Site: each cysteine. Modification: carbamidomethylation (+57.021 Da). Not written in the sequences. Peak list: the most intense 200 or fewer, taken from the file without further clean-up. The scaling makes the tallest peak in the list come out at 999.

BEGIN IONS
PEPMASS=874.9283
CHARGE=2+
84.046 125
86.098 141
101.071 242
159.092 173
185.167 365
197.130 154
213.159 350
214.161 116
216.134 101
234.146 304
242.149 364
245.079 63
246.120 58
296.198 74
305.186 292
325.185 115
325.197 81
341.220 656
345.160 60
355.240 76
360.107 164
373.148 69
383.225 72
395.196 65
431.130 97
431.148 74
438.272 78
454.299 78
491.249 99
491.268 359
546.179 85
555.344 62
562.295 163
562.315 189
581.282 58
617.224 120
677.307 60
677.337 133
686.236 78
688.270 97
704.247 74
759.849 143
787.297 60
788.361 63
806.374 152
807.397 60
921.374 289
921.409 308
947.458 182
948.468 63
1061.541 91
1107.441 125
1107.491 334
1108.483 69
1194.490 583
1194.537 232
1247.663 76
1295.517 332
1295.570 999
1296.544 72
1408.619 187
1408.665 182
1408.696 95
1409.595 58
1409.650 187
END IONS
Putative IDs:
- VLQLTSWDEDAWASK (0.99)
PTMs: none
Molecular formula: C79H117N19O26
Theoretical neutral mass: 1747.8417 Da
Bond coverage: 12 of 14
Protein match: Vinculin (VCL, P18206)
Protein positions: 247-261
Species: Homo sapiens
Measured neutral mass: 1747.842 Da
Interpreted peaks:
84.046 imm(E-H2O)
86.098 imm(L/I)
101.071 imm(Q)
159.092 imm(W)
185.167 a2
213.159 b2
214.161 b2 iso1
216.134 y2-H2O
234.146 y2
242.149 internal LQ
245.079 internal DE
305.186 y3
341.220 b3
360.107 internal DED
454.299 b4
491.268 y4
555.344 b5
562.295 y5
677.337 y6
759.849 y13-H2O++
788.361 y7-H2O
806.374 y7
921.409 y8
1107.491 y9
1194.490 y10
1295.570 y11
1408.619 y12

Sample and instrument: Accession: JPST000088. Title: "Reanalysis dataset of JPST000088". Sample source (organism): Homo sapiens. The protease used was trypsin. Instrument: TripleTOF 5600.